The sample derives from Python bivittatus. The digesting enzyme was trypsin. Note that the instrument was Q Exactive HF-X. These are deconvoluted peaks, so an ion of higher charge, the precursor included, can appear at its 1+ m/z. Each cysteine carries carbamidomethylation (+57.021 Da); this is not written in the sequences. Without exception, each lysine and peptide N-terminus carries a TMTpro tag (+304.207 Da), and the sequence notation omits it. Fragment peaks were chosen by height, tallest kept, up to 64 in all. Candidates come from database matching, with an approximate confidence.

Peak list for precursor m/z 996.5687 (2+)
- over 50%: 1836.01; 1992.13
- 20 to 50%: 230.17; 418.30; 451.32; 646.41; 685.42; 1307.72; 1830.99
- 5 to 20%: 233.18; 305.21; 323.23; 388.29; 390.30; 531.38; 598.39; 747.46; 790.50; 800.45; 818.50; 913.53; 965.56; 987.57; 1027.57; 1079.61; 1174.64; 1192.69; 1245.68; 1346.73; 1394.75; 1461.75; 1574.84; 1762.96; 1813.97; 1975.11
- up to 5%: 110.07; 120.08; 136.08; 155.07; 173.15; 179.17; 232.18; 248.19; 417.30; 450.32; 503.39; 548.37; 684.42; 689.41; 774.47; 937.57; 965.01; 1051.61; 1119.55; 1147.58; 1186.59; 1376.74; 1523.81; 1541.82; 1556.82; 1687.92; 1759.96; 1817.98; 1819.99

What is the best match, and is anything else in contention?
LLDTAFNLDSFK, probability 99%

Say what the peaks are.
120.08 = immonium F, 305.21 = intact tag, 390.30 = a1, 418.30 = b1, 451.32 = y1, 503.39 = a2, 531.38 = b2, 598.39 = y2, 646.41 = b3, 685.42 = y3, 747.46 = b4, 790.50 = a5, 800.45 = y4, 818.50 = b5, 913.53 = y5, 937.57 = a6, 965.56 = b6, 987.57 = prec-H2O 2+, 1027.57 = y6, 1051.61 = a7, 1079.61 = b7, 1174.64 = y7, 1192.69 = b8, 1245.68 = y8, 1307.72 = b9, 1346.73 = y9, 1376.74 = b10-H2O, 1394.75 = b10, 1461.75 = y10, 1523.81 = b11-H2O, 1541.82 = b11, 1556.82 = y11-H2O, 1574.84 = y11, 1992.13 = prec

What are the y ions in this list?
y1, y2, y3, y4, y5, y6, y7, y8, y9, y10 and y11.

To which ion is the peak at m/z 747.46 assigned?
The peak at m/z 747.46 is assigned to b4, which represents the first 4 residues (LLDT), charge 1+.

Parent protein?
2-oxoglutarate dehydrogenase complex component E1 (OGDH, A0A9F2NUW0), residues 1021 to 1032.